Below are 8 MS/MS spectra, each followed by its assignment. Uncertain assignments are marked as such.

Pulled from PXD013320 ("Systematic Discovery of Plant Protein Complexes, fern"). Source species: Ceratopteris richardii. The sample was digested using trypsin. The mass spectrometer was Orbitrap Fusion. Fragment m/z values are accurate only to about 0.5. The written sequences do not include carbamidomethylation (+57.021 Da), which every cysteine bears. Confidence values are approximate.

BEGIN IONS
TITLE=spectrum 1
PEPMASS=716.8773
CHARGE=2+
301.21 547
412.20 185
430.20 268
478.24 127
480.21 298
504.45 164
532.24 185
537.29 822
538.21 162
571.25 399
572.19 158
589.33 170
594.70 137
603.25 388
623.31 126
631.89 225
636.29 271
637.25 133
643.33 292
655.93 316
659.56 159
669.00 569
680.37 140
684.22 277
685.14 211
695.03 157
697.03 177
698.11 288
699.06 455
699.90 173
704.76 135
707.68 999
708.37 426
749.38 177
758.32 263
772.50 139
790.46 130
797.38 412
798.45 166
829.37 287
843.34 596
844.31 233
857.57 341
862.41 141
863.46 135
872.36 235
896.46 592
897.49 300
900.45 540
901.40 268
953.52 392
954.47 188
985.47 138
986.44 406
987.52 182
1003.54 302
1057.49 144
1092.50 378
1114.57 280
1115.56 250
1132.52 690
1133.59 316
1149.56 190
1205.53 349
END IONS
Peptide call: DVQEVLLVGGM(+15.99)TR, 0.45; EVNEVLLVGGM(+15.99)TR, 0.30
More than one sequence is compatible with the scan.
Matched peaks, assuming the first:
mz,ion
707.68,p-18^2+
537.29,y5
896.46,b8
797.38,b7
571.25,b5
953.52,b9
897.49,b8 M+1
480.21,y4
684.22,b6
636.29,y6
954.47,b9 M+1
749.38,y7
798.45,b7 M+1
538.21,y5 M+1
659.56,y12^2+
572.19,b5 M+1
862.41,y8
637.25,y6 M+1

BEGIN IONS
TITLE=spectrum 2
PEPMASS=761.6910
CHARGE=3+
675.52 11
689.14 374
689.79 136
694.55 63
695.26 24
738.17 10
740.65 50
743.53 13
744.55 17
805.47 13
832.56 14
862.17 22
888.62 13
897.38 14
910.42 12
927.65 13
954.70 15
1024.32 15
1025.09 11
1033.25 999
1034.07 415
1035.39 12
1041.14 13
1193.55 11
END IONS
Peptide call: AM(+15.99)PNMLM(+15.99)LRPADGNETAGAYK, 0.70; AM(+15.99)PNM(+15.99)LMLRPADGNETAGAYK, 0.10; AMPNM(+15.99)LM(+15.99)LRPADGNETAGAYK, 0.10
The site of the modification is ambiguous.
Protein: transketolase (KP509_07G039000, A0A8T2UDM8)
Residues: 566-586
Protein's organism: Ceratopteris richardii
Matched peaks, assuming the first:
mz,ion
1033.25,y19^2+
689.14,y19^3+
862.17,y16^2+

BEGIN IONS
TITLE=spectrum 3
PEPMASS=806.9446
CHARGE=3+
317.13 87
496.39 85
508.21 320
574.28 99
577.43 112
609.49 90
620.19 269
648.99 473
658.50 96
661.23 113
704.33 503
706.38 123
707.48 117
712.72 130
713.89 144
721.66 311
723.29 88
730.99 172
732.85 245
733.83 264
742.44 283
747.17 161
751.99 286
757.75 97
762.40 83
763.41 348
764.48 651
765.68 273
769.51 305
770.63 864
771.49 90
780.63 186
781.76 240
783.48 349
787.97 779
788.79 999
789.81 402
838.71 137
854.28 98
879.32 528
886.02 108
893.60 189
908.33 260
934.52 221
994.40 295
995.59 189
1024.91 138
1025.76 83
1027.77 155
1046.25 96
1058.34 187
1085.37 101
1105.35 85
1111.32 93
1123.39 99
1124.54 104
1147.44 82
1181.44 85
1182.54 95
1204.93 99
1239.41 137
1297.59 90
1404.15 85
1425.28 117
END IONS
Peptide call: DNEHPDEASGEDEDDDDDDER, 0.99
Molecular formula: C90H127N27O52
Protein: Glucosidase 2 subunit beta (KP509_24G026500, A0A8T2RTA0)
Residues: 345-365
Protein's organism: Ceratopteris richardii
Matched peaks:
mz,ion
770.63,b14^2+
764.48,y6
879.32,y7
648.99,b12^2+
994.40,y8
765.68,y6 M+1
620.19,y10^2+
908.33,b8
934.52,b17-18^2+
995.59,y8 M+1
1058.34,b19^2+
712.72,y12^2+
886.02,b16^2+
1123.39,y9
1181.44,b11
1105.35,y9-18
496.39,b4

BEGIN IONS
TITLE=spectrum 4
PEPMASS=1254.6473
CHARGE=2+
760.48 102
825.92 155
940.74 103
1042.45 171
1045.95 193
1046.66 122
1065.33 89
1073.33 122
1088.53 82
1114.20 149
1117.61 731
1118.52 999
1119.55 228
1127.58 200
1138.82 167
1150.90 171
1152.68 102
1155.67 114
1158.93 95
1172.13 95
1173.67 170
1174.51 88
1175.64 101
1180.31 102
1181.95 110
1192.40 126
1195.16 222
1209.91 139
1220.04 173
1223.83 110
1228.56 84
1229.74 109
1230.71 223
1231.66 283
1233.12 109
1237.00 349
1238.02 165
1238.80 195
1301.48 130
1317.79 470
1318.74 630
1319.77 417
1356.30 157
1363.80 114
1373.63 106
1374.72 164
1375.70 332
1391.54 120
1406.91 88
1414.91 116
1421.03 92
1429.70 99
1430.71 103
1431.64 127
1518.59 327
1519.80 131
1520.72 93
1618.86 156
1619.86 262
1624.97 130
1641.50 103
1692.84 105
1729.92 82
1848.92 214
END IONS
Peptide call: MELSSLTQTSISLPFITATADGPK, 0.90
Molecular formula: C110H182N26O38S
Protein: Uncharacterized protein (KP509_36G024300, A0A8T2QBC0)
Residues: 345-368
Protein's organism: Ceratopteris richardii
Matched peaks:
mz,ion
1117.61,y11
1317.79,y13
1230.71,y12
1173.67,b11-18
1374.72,b13-17
1618.86,y16
1373.63,b13-18
1430.71,y14
760.48,y8
1729.92,y17-17

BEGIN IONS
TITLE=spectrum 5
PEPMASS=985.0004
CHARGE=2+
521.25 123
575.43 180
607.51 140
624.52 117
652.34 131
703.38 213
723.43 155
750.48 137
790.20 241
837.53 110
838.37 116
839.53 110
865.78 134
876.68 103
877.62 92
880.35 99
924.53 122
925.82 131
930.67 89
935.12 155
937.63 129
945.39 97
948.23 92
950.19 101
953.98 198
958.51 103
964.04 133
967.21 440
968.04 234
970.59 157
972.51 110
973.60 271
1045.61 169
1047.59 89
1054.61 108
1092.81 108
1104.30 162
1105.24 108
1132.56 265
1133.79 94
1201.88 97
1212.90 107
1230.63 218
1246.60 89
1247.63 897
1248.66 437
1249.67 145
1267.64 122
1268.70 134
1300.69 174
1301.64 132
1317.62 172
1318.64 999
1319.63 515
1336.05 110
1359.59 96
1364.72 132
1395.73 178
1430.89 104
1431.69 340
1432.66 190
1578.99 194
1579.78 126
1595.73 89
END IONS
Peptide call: EYVFIANSDNLGATVDLK, 0.90
Molecular formula: C88H137N21O30
Protein: UTP--glucose-1-phosphate uridylyltransferase (KP509_39G026800, A0A8T2PZY5)
Residues: 219-236
Protein's organism: Ceratopteris richardii
Matched peaks:
mz,ion
1132.56,y11
703.38,y7
575.43,y5
1300.69,y13-17
1317.62,y13
1045.61,y10
723.43,b6
1301.64,y13-17 M+1
652.34,b5
521.25,b4-18
924.53,b8
837.53,b7
1430.89,y14
930.67,y9
1246.60,y12

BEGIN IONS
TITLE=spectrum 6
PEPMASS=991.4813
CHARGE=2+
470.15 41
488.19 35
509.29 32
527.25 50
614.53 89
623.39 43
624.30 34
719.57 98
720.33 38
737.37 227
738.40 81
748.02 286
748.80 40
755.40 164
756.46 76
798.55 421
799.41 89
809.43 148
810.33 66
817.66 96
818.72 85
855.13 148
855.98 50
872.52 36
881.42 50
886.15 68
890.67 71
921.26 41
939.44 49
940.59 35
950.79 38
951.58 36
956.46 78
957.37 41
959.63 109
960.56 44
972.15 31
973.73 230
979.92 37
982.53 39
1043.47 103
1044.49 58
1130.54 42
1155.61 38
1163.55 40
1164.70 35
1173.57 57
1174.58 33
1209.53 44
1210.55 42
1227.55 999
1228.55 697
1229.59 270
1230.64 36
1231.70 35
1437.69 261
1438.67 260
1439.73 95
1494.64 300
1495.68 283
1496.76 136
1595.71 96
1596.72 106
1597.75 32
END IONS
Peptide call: SDALTGPLPSSFGEM(+15.99)TSLR, 0.99
Molecular formula: C84H136N22O31S
Matched peaks:
mz,ion
1227.55,y11
1228.55,y11 M+1
798.55,y15^2+
1494.64,y14
748.02,y14^2+
1495.68,y14 M+1
1437.69,y13
1438.67,y13 M+1
737.37,b8-18
755.40,b8
809.43,y7
855.13,y16^2+
1596.72,y15 M+1
1043.47,y9
719.57,y13^2+
1595.71,y15
614.53,y11^2+
738.40,b8-18 M+1
956.46,y8
756.46,b8 M+1
890.67,y17^2+
810.33,y7 M+1
1044.49,y9 M+1
1173.57,b12
527.25,b6-18
1209.53,y11-18
623.39,y5
1130.54,y10
957.37,y8 M+1
470.15,b5-18
982.53,p-18^2+
1155.61,b12-18
488.19,b5
1174.58,b12 M+1

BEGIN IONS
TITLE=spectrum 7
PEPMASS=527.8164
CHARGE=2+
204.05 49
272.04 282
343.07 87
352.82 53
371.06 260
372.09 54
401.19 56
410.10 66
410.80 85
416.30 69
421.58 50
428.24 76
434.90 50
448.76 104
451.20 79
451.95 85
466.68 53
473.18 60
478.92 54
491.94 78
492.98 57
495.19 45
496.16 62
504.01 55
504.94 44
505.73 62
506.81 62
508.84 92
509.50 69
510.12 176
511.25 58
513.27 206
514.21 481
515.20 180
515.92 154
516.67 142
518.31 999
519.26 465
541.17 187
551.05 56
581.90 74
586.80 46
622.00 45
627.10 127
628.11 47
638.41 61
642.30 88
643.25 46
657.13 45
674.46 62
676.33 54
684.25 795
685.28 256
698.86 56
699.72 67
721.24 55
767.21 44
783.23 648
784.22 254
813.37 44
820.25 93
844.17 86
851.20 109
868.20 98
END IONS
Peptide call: TGIVGLPNVGK, 0.99
Molecular formula: C47H83N13O14
Protein: Obg-like ATPase 1 (KP509_01G119900, A0A8T2VGW4)
Residues: 78-88
Protein's organism: Ceratopteris richardii
Matched peaks:
mz,ion
684.25,y7
783.23,y8
514.21,y5
272.04,b3
371.06,b4
685.28,y7 M+1
784.22,y8 M+1
541.17,b6
515.20,y5 M+1
627.10,y6
851.20,b9
448.76,y9^2+
343.07,a4
428.24,b5
410.10,b5-18
496.16,y5-18
372.09,b4 M+1
204.05,y2
628.11,y6 M+1

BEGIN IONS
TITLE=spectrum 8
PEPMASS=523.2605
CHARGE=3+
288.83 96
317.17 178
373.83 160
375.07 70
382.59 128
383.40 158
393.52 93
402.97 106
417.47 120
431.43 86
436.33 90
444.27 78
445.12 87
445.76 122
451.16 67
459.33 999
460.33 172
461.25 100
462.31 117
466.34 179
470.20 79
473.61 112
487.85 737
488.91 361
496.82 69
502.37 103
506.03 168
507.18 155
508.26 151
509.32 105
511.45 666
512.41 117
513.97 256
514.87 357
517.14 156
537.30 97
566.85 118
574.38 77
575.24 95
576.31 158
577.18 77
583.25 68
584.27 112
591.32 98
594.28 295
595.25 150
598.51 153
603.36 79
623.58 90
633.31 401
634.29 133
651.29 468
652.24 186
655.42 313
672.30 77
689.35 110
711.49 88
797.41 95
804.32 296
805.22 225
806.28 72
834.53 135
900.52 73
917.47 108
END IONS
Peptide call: GHFYALDLGGTNFR, 0.99
Molecular formula: C72H102N20O20
Matched peaks:
mz,ion
459.33,b8^2+
487.85,b9^2+
651.29,y6
804.32,b7
594.28,y5
652.24,y6 M+1
576.31,b5 or y5-18
595.25,y5 M+1
382.59,y7^2+
566.85,b11^2+
689.35,b6
917.47,b8
402.97,b7^2+
537.30,y4
436.33,y3
496.82,y9^2+